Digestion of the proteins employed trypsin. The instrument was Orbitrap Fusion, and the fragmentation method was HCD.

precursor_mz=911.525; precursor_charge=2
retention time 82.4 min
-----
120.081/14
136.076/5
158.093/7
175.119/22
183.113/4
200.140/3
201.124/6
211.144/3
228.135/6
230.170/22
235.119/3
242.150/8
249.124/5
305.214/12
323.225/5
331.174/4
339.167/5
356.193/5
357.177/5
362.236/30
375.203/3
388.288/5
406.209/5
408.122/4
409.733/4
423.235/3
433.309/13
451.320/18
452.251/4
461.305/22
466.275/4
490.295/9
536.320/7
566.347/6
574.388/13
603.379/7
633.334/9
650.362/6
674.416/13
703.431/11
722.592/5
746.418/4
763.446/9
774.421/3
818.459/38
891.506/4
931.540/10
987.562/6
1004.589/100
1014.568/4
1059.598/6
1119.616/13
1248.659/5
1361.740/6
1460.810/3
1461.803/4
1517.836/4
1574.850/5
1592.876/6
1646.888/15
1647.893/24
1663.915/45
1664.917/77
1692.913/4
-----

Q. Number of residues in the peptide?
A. Its length is 13 residues.

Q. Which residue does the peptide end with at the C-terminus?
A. Residue: arginine (R).

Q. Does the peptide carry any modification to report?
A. Yes (a TMTpro tag on the N-terminus).

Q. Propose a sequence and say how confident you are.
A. (+304.21)-GVLEDIQLNLFTR, probability 99%

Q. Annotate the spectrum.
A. 120.081 (Imm-F) | 158.093 (y1-NH3) | 175.119 (y1) | 200.140 (int. LN-CO) | 228.135 (int. LN) | 242.150 (int. IQ) | 249.124 (int. FT) | 305.214 (whole tag) | 356.193 (int. QLN) | 357.177 (int. DIQ) | 362.236 (b1) | 375.203 (int. NLF) | 406.209 (y3-NH3) | 423.235 (y3) | 433.309 (a2) | 461.305 (b2) | 536.320 (y4) | 574.388 (b3) | 633.334 (y5-NH3) | 650.362 (y5) | 703.431 (b4) | 746.418 (y6-NH3) | 763.446 (y6) | 818.459 (b5) | 891.506 (y7) | 931.540 (b6) | 987.562 (y8-NH3) | 1004.589 (y8) | 1059.598 (b7) | 1119.616 (y9) | 1248.659 (y10) | 1361.740 (y11) | 1460.810 (y12) | 1461.803 (y12 iso1)